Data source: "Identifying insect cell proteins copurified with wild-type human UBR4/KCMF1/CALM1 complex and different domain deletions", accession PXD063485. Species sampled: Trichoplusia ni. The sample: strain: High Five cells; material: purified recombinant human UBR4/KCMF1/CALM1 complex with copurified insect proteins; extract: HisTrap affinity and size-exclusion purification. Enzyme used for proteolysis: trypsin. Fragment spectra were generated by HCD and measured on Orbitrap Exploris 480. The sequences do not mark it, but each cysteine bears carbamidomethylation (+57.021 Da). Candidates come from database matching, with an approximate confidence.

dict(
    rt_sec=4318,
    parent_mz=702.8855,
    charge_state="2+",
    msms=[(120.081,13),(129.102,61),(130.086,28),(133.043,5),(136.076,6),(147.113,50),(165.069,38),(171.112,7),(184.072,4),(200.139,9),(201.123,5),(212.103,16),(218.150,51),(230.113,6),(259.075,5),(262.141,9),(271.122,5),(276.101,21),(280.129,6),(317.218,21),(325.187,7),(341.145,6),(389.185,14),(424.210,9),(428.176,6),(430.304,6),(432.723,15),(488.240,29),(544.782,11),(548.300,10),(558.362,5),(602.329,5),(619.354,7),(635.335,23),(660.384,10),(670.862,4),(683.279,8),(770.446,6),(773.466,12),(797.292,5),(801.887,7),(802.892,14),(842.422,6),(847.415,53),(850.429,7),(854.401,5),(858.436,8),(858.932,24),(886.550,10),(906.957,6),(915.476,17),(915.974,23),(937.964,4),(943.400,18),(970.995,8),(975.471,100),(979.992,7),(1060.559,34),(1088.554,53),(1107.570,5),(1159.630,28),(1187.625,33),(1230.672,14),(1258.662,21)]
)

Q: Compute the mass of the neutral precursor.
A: 1403.756 Da [(m/z − 1.00728) × 2].

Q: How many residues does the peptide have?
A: Residue count: 12.

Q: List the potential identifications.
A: MRIFSPDQIVAK
P(correct): 0.99

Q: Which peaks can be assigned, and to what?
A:
| m/z | ion |
|---|---|
| 975.471 | b(8) |
| 129.102 | y(1)-18 |
| 847.415 | b(7) |
| 1088.554 | b(9) |
| 218.150 | y(2) |
| 147.113 | y(1) |
| 1060.559 | a(9) |
| 1187.625 | b(10) |
| 488.240 | b(8)^2 |
| 1159.630 | a(10) |
| 130.086 | y(1)-17 |
| 635.335 | b(5) |
| 317.218 | y(3) |
| 1258.662 | b(11) |
| 1230.672 | a(11) |
| 120.081 | immonium F |
| 544.782 | b(9)^2 |
| 548.300 | b(4) |
| 424.210 | b(7)^2 |
| 200.139 | y(2)-18 |
| 171.112 | int VA |
| 770.446 | y(7) |
| 428.176 | int SPDQ |
| 430.304 | y(4) |
| 341.145 | int PDQ |
| 271.122 | b(2)-17 |
| 558.362 | y(5) |
| 201.123 | y(2)-17 |

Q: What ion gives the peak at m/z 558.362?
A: You are looking at y(5) at m/z 558.362, which corresponds to the last 5 residues (QIVAK), charge 1+.

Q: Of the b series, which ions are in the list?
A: b4, b5, b7, b8, b9, b10 and b11.

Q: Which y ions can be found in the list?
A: y1, y2, y3, y4, y5 and y7.